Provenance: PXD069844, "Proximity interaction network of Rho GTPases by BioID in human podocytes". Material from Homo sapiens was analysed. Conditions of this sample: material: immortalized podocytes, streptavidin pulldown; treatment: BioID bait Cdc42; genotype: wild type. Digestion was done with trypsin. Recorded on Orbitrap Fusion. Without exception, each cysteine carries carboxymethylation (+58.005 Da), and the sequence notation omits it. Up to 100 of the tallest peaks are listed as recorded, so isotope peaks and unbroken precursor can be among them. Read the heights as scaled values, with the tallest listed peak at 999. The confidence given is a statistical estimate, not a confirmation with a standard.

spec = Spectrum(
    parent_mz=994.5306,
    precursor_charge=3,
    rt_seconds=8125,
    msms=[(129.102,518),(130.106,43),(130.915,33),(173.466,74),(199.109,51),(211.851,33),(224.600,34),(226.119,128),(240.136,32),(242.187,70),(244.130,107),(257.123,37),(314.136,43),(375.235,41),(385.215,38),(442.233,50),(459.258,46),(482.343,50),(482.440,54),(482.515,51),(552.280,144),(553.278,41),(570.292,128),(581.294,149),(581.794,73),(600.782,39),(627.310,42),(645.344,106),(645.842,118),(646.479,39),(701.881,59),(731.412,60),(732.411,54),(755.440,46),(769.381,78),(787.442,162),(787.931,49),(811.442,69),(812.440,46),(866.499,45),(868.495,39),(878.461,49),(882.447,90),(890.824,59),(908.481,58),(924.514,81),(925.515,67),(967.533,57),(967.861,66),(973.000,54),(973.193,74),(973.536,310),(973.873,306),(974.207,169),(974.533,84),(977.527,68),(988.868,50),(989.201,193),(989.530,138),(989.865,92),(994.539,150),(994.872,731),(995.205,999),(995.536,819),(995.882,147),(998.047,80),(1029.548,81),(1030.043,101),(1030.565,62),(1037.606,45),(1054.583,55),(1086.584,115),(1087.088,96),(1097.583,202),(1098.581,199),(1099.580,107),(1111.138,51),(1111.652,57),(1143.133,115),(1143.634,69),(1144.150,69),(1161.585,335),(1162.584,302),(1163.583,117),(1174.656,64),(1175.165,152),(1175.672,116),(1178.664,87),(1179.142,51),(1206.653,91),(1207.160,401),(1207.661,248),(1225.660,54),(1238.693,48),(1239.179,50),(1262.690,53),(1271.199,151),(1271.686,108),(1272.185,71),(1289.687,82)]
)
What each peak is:
mz,ion
199.109,b2
314.136,b3
375.235,y3
442.233,b4
552.280,b5-18
553.278,b5-18 13C
570.292,b5
581.294,y10^2+
581.794,y10^2+ 13C
627.310,b6
645.344,y11^2+
645.842,y11^2+ 13C
701.881,y12^2+
731.412,y7
732.411,y7 13C
811.442,b8
812.440,b8 13C
878.461,y8
908.481,y16^2+
924.514,b9
925.515,b9 13C
973.000,y17^2+
988.868,precursor-17^3+
994.539,precursor^3+
1029.548,y18^2+
1030.043,y18^2+ 13C
1037.606,b10
1097.583,y10-64
1098.581,y10-64 13C
1099.580,y10-64 13C2
1161.585,y10
1162.584,y10 13C
1163.583,y10 13C2
1174.656,y22-64^2+
1175.165,y22-64^2+ 13C
1175.672,y22-64^2+ 13C2
1206.653,y22^2+
1289.687,y11
Suggested sequence: [+27.9949]-GIDKQGALLLEQDGIIKPWM[+15.9949]GGEISLR
Estimated confidence: fairly confident
Modifications: formylation on the N-terminus and oxidation on M20
Theoretical neutral mass: 2980.5692 Da
Precursor error: +0.3 ppm
Intensity explained: 31%
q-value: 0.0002
Protein: Bifunctional ligase/repressor BirA (birA, P06709)
Position in protein: 291-317